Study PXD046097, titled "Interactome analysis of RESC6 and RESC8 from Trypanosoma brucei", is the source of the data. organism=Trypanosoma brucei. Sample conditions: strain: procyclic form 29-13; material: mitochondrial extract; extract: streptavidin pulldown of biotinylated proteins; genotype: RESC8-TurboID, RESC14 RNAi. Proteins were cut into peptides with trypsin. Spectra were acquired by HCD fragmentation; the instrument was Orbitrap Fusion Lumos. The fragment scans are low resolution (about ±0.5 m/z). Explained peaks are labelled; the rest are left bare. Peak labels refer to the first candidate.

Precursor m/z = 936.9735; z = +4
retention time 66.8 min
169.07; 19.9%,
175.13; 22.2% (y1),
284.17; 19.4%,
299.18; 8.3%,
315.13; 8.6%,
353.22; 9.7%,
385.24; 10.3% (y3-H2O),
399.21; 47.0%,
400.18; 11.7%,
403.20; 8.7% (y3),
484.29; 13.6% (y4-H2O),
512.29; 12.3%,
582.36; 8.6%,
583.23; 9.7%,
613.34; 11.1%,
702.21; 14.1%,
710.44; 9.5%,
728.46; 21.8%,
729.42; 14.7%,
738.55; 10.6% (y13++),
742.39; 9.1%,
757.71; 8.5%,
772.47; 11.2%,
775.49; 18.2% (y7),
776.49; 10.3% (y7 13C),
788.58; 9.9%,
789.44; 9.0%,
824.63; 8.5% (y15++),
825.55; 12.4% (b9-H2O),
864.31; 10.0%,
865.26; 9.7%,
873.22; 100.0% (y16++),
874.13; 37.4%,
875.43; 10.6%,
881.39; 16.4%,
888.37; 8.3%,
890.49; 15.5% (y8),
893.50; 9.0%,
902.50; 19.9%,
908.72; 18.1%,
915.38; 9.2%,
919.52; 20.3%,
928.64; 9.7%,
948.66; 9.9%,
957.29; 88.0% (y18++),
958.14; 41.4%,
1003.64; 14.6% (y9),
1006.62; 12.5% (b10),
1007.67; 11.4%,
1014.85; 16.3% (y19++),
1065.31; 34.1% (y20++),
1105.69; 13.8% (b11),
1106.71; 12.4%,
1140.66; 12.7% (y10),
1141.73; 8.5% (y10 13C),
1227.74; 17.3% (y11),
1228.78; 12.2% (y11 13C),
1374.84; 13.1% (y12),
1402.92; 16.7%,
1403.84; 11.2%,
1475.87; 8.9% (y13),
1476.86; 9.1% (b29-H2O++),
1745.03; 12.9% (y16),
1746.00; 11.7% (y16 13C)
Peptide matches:
1) GSITSVQAVYVPADDITDPAPATTFSHLDATTVLDR (99%)
Modified residues: none
Formula: C164H258N42O58
Theoretical neutral mass: 3743.8530 Da
Precursor mass error: +3.2 ppm
Bond coverage: 16 of 35
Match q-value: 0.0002
Species: Trypanosoma brucei
Precursor neutral mass: 3743.865 Da
Order not fixed by the main ion series: G1-Y10, P12-I16, P19-A20, A22-T23, A30-V33, L34-D35